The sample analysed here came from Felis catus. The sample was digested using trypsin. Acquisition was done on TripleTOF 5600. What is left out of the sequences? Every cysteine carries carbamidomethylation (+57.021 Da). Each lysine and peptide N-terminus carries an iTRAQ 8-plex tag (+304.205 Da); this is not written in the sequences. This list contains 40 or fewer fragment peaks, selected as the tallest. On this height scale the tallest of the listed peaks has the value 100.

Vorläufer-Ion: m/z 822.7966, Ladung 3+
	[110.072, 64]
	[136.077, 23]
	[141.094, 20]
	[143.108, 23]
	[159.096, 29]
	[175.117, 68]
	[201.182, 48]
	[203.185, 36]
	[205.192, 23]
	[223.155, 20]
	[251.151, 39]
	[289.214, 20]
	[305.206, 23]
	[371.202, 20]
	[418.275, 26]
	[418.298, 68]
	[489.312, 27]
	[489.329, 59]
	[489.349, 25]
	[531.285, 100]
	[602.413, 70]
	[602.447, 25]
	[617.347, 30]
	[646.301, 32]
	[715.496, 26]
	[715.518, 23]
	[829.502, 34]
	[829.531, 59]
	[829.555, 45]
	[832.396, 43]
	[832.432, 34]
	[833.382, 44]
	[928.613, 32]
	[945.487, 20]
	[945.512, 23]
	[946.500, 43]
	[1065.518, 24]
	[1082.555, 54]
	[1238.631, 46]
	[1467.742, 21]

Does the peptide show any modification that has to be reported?
Modifications to report: none.

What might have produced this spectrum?
LALLNVATQGVHLWDLQDR
Reliability: high, 99%

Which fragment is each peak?
110.07 → Imm-H
175.12 → y1
223.16 → internal-HL-CO
251.15 → internal-HL
418.30 → b1
489.33 → b2
531.29 → y4
602.41 → b3
715.50 → b4
829.56 → b5
832.40 → y6
928.61 → b6
945.49 → y7
1065.52 → y8-NH3
1082.56 → y8
1238.63 → y10
1467.74 → y12

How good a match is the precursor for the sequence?
Theoretical m/z = 822.7972, thus error = -0.7 ppm.